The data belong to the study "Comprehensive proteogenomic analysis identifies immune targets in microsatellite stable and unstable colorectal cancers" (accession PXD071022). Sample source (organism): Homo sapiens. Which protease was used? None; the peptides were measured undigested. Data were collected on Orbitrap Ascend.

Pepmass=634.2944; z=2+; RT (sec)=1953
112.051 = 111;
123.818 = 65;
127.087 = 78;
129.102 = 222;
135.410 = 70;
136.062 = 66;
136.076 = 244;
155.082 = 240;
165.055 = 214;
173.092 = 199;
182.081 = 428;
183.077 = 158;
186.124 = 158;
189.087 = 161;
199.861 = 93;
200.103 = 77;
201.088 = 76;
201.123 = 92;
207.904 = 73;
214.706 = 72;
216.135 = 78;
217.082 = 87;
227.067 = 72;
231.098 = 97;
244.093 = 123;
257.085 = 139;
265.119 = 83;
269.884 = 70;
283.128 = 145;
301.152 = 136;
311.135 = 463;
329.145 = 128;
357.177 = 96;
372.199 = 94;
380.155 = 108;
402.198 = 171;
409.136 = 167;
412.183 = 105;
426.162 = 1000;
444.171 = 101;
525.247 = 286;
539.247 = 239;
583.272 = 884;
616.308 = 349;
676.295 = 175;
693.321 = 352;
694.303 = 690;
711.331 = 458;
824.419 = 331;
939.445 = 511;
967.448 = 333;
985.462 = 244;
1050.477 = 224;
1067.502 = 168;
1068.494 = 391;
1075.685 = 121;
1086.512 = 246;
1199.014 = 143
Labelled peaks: {"y1 +Y": 182.081, "y2 +T": 283.128, "y5 +GKD": 583.272, "y6 +Q": 711.331, "y7 +L": 824.419, "y8 +D": 939.445, "y9 +Q": 1067.502, "b2 +EA": 201.088, "b3 +Q": 329.145, "b4 +D": 444.171, "b9": 985.462, "b10 +T": 1086.512, "y2-18": 265.119, "y6-18": 693.321, "y6-17": 694.303, "y9-17": 1050.477, "y9-18^2+": 525.247, "b2-18": 183.077, "b3-18": 311.135, "b4-18": 426.162, "b5-18": 539.247, "b9-18": 967.448, "b10-18": 1068.494, "a2": 173.092, "a3": 301.152, "internal-GK": 186.124, "internal-DT-28": 189.087, "internal-AQ": 200.103, "internal-DT": 217.082, "internal-QD": 244.093, "internal-QDL": 357.177, "internal-GKDT": 402.198, "immonium Y": 136.076}
What it could be:
  EAQDLQGKDTY, 99%
Formula: C53H82N14O22 | Calculated mass: 1266.5728 Da | Precursor error: +1.1 ppm | Bonds covered: 7 of 10 | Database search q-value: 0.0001